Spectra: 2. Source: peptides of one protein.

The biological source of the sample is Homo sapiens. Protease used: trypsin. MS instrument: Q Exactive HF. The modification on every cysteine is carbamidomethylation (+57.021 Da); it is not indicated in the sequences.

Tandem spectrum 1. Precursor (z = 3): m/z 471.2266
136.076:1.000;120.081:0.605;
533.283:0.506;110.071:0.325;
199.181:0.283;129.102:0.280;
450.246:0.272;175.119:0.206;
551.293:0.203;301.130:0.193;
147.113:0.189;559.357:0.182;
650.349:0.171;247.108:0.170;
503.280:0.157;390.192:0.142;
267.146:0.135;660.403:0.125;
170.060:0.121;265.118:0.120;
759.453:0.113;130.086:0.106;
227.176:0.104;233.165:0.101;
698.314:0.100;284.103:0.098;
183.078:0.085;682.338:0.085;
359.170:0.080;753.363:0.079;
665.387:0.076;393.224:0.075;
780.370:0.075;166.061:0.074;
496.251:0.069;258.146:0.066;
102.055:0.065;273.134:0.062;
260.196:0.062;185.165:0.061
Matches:
#1 KEGYYGYTGAFR [near certain]
Fragment ions:
| m/z | ion |
|---|---|
| 102.055 | imm(E) |
| 120.081 | imm(F) |
| 136.076 | imm(Y) |
| 175.119 | y1 |
| 247.108 | internal YT-H2O |
| 258.146 | b2 |
| 265.118 | internal YT |
| 267.146 | y5-H2O++ |
| 393.224 | y3 |
| 450.246 | y4 |
| 533.283 | y5-H2O |
| 551.293 | y5 |
| 698.314 | b6 |
| 753.363 | y7-H2O |

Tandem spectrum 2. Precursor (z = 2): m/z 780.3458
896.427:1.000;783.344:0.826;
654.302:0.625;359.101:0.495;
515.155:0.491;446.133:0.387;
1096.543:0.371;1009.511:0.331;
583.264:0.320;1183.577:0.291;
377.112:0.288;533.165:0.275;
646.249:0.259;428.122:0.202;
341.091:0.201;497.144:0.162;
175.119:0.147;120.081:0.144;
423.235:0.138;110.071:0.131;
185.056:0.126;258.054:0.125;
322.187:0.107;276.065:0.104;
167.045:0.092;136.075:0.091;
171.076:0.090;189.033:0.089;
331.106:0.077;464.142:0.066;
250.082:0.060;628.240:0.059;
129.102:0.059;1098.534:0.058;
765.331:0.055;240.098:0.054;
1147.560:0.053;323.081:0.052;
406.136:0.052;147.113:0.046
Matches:
#1 [Formyl]-CSTSSLLEACTFR [very likely]
Fragment ions:
| m/z | ion |
|---|---|
| 120.081 | imm(F) |
| 175.119 | y1 |
| 189.033 | b1 |
| 258.054 | b2-H2O |
| 276.065 | b2 |
| 322.187 | y2 |
| 359.101 | b3-H2O |
| 377.112 | b3 |
| 423.235 | y3 |
| 446.133 | b4-H2O |
| 464.142 | b4 |
| 533.165 | b5-H2O |
| 583.264 | y4 |
| 646.249 | b6-H2O |
| 654.302 | y5 |
| 765.331 | y6-H2O |
| 783.344 | y6 |
| 896.427 | y7 |
| 1009.511 | y8 |
| 1096.543 | y9 |
| 1183.577 | y10 |

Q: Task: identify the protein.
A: Serotransferrin (TF, P02787).

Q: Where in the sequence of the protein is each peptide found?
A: KEGYYGYTGAFR (530-541), CSTSSLLEACTFR (684-696).

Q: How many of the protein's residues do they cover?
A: 25 of the 698 residues, or 4%.